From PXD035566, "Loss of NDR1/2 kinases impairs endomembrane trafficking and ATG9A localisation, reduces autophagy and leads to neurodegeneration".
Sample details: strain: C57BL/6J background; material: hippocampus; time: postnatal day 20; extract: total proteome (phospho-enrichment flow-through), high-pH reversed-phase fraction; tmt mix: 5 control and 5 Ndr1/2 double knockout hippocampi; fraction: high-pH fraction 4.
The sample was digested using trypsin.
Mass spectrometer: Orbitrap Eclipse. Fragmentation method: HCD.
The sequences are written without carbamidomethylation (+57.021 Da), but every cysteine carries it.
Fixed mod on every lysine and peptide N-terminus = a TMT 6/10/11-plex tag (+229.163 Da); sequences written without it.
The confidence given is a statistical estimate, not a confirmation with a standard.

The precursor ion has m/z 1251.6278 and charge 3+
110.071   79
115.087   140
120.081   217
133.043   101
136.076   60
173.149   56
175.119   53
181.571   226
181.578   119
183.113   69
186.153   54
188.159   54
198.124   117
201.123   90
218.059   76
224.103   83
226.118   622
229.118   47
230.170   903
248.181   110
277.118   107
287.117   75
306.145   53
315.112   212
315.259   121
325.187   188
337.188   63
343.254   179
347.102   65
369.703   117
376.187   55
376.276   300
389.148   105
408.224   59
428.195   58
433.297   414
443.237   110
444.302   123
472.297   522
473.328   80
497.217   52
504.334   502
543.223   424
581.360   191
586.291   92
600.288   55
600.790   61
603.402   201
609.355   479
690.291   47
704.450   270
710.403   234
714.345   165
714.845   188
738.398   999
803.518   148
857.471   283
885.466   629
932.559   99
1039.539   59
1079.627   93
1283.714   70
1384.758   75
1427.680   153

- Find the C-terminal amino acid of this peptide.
  Lysine (K)

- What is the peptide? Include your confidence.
  LEHEFPGCLDICGEGTPQVTGFFEVTVAGK
Reliability: 99%

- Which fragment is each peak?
  110.071 imm H; 120.081 imm F; 133.043 imm C(cam); 183.113 int VT-H2O; 198.124 int PQ-CO; 201.123 int VT; 218.059 int GC; 226.118 int PQ; 229.118 int LD; 230.170 intact tag; 277.118 int EF; 306.145 int TGF; 315.112 int PGC; 315.259 a1+; 325.187 int PQV; 343.254 b1+; 347.102 int CGE; 369.703 b4++; 376.187 int FEV; 376.276 y1+; 389.148 int CLD; 428.195 int PGCL; 433.297 y2+; 443.237 b5++; 444.302 a2+; 472.297 b2+; 504.334 y3+; 543.223 int EHEF; 581.360 a3+; 600.288 b8++; 600.790 b8++ isotope; 603.402 y4+; 609.355 b3+; 704.450 y5+; 710.403 a4+; 714.345 b10++; 714.845 b10++ isotope; 738.398 b4+; 803.518 y6+; 857.471 a5+; 885.466 b5+; 932.559 y7+; 1039.539 b7+; 1079.627 y8+; 1283.714 y10+; 1384.758 y11+; 1427.680 b10+

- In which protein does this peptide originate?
  Selenoprotein W (Selenow, P63300), residues 26 to 55.

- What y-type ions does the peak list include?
  y1, y2, y3, y4, y5, y6, y7, y8, y10 and y11.